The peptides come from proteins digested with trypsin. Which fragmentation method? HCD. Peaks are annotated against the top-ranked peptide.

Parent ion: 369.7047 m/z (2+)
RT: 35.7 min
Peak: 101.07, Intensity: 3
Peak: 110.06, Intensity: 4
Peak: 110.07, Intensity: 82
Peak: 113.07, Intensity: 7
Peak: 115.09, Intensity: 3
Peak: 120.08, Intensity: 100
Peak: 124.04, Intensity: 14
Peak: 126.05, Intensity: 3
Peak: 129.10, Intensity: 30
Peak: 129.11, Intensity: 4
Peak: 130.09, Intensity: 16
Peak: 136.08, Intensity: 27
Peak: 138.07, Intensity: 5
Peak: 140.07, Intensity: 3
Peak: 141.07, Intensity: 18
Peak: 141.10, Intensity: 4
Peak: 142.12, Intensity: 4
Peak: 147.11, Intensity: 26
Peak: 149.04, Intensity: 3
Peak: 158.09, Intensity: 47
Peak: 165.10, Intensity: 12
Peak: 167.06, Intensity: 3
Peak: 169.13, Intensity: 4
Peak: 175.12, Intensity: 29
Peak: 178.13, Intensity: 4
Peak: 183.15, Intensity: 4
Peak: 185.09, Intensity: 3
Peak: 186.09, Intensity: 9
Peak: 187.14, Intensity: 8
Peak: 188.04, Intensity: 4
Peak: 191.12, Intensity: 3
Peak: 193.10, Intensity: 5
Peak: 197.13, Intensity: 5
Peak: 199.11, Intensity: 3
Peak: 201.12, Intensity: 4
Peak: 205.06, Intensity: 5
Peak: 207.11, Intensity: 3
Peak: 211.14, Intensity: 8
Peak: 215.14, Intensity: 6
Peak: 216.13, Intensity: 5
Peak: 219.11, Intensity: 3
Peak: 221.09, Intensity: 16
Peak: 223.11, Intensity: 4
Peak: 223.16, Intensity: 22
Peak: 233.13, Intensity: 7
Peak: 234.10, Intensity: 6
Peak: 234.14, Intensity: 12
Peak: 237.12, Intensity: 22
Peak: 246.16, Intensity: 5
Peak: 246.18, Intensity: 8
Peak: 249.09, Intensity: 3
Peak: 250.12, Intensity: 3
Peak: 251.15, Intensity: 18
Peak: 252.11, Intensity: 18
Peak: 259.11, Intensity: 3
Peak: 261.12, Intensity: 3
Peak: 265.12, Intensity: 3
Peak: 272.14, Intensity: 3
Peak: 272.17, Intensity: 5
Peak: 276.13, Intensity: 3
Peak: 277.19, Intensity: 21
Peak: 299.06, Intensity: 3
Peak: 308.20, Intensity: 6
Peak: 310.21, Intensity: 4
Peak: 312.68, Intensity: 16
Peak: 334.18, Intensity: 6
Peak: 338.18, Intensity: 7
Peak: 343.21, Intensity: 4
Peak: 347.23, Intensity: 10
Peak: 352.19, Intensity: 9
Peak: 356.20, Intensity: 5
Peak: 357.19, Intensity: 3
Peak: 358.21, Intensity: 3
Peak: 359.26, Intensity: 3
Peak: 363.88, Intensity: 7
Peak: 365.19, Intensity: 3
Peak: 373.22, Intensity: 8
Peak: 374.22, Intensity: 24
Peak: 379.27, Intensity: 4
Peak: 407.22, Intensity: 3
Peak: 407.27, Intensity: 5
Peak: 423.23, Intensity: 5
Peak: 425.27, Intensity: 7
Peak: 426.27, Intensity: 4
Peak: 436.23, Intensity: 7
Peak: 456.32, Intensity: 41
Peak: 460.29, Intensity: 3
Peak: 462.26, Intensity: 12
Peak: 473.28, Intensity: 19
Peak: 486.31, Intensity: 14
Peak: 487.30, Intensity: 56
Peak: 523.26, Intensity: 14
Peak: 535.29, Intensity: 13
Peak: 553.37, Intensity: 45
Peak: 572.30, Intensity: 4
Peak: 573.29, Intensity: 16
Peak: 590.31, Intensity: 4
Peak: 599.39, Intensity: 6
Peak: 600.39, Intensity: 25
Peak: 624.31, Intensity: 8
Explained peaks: immonium H at 110.07; y4 at 487.30; y1-NH3 at 158.09; y1 at 175.12; y3 at 374.22; b3 at 252.11; y5^2 at 312.68; internal-GHIQ at 436.23; b3-H2O at 234.10; y2 at 246.16; immonium R at 129.11; b4 at 365.19; immonium Q at 101.07
Possible sequences:
- GGHIQAR - highly likely
Modifications: none; Elemental formula: C30H51N13O9; Theoretical neutral mass: 737.3933 Da; Matched intensity: 26%; Bonds covered: 5 of 6; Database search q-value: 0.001; Observed mass: 737.395 Da; Residues the ladder does not order: none